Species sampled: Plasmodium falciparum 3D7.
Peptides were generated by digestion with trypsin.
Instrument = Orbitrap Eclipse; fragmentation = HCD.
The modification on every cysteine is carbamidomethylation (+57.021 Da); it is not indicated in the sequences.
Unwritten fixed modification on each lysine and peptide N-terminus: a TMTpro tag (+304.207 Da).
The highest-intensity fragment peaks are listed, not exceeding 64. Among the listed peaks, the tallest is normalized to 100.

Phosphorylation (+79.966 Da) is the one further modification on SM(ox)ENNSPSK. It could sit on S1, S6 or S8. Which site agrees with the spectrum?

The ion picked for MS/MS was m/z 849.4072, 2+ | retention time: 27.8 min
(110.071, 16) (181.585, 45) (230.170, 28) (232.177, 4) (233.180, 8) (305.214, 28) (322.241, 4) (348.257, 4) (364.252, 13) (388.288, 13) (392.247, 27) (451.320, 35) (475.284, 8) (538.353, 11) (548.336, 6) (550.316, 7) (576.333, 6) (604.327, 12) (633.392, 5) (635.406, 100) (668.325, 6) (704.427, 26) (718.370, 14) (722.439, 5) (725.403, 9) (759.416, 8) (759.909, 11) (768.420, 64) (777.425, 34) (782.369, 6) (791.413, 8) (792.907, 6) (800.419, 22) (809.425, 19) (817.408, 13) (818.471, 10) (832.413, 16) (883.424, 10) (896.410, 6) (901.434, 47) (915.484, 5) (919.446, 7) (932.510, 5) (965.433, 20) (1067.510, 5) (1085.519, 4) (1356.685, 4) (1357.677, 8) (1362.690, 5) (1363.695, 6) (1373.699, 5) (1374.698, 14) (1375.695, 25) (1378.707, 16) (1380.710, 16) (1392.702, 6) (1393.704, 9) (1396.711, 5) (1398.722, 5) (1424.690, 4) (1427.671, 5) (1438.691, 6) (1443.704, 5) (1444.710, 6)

The site turns out to be S6: SM(ox)ENNS(ph)PSK. y2 at 538.353 and y3 at 635.406 can be explained by S6 but not by S8. Modification at S6 explains b1 at 392.247, b4 at 782.369 and b5 at 896.410; modification at S1 does not.

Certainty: very high
Fragment matches:
cleaved tag	305.214
a1	364.252
b1	392.247
y1	451.320
b2-CH4SO	475.284
y2	538.353
b3-CH4SO	604.327
y3	635.406
b3	668.325
y4-H3PO4	704.427
b4-CH4SO	718.370
b4	782.369
precursor-H3PO4 2+	800.419
precursor-CH4SO 2+	817.408
y5-H3PO4	818.471
b5-CH4SO	832.413
b5	896.410
y6-H3PO4	932.510
b6-H3PO4	965.433